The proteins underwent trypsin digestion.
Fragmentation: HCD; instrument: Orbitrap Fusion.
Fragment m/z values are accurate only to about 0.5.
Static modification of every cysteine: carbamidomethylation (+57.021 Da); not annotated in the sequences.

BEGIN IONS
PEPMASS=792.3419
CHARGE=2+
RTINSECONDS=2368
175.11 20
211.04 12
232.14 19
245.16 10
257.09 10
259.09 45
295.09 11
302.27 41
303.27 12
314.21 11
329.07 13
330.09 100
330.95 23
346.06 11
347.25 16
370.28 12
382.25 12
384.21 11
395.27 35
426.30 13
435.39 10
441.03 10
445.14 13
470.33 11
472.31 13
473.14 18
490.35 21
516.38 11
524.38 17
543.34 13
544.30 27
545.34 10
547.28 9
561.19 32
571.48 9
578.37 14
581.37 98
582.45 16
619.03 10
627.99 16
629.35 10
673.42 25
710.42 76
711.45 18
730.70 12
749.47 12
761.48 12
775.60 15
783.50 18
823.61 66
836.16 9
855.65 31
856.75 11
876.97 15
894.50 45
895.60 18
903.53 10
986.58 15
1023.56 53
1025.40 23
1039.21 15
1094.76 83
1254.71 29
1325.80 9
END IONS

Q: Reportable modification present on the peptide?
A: Modifications to report: none.

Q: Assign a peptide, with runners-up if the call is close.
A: SGNACAEALEGEGYR 99%

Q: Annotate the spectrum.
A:
y1 175.11
y3 395.27
y4 524.38
y5 581.37
y6 710.42
y7 823.61
y8 894.50
y9 1023.56
y10 1094.76
y11 1254.71
y11(2+) 627.99
y12 1325.80
b3 259.09
b4 330.09
b5 490.35
b6 561.19
b8 761.48
b5-H2O 472.31
b5-NH3 473.14
b6-H2O 543.34
b6-NH3 544.30
b7-NH3 673.42
b10-NH3 986.58
a4 302.27
parent-H2O(2+) 783.50
b6-NH3 M+1 545.34
y5 M+1 582.45
y6 M+1 711.45
y8 M+1 895.60

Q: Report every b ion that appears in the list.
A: b3, b4, b5, b6 and b8.

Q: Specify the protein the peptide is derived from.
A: D-alanine--D-alanine ligase (ddl, A9VWV8), residues 22 to 36.

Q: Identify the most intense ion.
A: What appears at m/z 330.09 is b4, namely the first 4 residues (SGNA), charge 1+.